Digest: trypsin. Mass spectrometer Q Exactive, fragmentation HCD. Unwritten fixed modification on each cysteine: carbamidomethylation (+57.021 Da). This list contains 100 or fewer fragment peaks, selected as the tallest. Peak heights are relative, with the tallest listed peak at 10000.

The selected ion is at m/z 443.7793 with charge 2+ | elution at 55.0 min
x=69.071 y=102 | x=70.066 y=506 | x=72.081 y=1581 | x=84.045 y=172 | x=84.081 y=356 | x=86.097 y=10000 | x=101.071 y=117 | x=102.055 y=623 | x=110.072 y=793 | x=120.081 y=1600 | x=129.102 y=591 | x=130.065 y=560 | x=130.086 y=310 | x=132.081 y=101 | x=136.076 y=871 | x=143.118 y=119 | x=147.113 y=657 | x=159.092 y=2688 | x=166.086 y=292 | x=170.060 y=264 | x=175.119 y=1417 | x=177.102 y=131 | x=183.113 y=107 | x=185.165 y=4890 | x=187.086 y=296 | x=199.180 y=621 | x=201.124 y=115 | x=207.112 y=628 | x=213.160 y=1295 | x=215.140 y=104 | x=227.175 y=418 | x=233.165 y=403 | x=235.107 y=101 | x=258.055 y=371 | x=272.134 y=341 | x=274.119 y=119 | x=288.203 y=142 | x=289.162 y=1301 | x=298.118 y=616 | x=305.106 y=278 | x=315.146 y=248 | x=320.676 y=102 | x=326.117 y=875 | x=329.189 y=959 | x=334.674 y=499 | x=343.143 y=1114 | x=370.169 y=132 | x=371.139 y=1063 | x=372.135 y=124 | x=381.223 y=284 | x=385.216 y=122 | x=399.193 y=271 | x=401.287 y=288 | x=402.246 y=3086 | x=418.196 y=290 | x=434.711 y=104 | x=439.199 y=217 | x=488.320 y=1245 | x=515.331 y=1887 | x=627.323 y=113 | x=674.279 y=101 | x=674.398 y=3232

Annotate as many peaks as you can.
m/z 175.119: y1
m/z 288.203: y2
m/z 401.287: y3
m/z 488.320: y4
m/z 674.398: y5
m/z 213.160: b2
m/z 329.189: y5-NH3^2
m/z 185.165: a2
m/z 183.113: internal SL-H2O
m/z 199.180: internal LL-CO
m/z 201.124: internal SL
m/z 227.175: internal LL
m/z 274.119: internal WS
m/z 72.081: immonium V
m/z 86.097: immonium L/I
m/z 159.092: immonium W

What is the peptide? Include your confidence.
1. LVWSLLR | fairly high, 95%

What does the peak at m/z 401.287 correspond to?
m/z 401.287 is due to y3, that is, the last 3 residues (LLR), charge 1+.

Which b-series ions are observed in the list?
b2.